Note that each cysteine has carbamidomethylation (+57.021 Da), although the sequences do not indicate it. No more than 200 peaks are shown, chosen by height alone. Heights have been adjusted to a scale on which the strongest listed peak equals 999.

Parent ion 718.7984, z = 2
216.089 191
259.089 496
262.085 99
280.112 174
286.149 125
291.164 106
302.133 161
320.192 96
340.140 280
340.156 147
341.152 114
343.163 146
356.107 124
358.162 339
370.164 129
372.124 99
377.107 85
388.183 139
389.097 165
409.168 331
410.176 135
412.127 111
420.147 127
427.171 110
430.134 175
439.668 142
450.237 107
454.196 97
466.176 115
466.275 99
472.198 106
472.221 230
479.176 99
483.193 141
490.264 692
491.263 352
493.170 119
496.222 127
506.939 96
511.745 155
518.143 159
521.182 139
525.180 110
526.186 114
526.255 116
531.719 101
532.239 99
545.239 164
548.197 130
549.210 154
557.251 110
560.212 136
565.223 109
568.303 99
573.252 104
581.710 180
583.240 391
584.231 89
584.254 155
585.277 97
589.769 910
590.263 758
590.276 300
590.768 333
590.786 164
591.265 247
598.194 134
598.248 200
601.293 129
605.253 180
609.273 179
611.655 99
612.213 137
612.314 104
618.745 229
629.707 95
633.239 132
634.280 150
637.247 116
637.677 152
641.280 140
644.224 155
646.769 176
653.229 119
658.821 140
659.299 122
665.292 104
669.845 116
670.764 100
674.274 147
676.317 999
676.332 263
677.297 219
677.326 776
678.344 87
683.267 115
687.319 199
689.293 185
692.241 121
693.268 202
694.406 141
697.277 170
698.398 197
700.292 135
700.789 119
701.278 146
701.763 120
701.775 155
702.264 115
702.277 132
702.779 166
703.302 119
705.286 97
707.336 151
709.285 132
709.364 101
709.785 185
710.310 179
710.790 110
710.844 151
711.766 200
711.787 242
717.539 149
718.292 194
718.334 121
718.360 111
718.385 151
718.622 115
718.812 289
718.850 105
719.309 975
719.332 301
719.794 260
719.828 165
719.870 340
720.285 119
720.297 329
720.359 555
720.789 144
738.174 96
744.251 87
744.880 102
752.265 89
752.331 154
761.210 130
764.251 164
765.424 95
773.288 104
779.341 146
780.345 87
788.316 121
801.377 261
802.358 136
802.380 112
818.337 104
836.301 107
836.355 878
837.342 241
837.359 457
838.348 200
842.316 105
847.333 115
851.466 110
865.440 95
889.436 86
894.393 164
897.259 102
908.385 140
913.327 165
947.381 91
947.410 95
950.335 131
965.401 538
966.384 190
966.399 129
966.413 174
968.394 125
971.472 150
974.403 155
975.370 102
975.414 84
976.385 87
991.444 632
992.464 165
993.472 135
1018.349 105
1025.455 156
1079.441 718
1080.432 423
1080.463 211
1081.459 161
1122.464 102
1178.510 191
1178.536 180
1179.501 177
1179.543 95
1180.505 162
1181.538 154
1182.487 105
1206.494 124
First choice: EEVNECGESIDR 0.99
Chemical formula: C55H89N17O26S
Bond coverage: 6 of 11
Protein match: Pleckstrin homology domain-containing family A member 1 (PLEKHA1, Q9HB21)
Residues whose order the peaks leave open: G7-E8, S9-R12
Interpreted peaks: 589.77 -> y10^2+ | 836.36 -> y7 | 1079.44 -> y9 | 490.26 -> y4 | 965.40 -> y8 | 259.09 -> b2 | 837.36 -> y7 iso1 | 583.24 -> b5-H2O | 491.26 -> y4 iso1 | 358.16 -> b3 | 590.28 -> y10^2+ iso1 | 676.33 -> y6 | 1178.51 -> y10 | 709.79 -> prec-H2O^2+ | 966.41 -> y8 iso1 | 340.16 -> b3-H2O | 343.16 -> int(EVN) | 601.29 -> y5-H2O | 966.40 -> y8 iso1 | 659.30 -> y6-NH3 | 472.20 -> b4 | 818.34 -> y7-H2O | 531.72 -> y9-NH3^2+ | 454.20 -> b4-H2O | 947.38 -> y8-H2O | 584.23 -> b5-NH3 | 744.25 -> b6-NH3

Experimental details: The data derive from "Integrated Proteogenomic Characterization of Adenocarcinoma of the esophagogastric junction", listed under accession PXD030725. In terms of species, the sample is from Homo sapiens. The sample: material: esophagogastric junction tissue. Digested with trypsin. MS instrument: autoflex.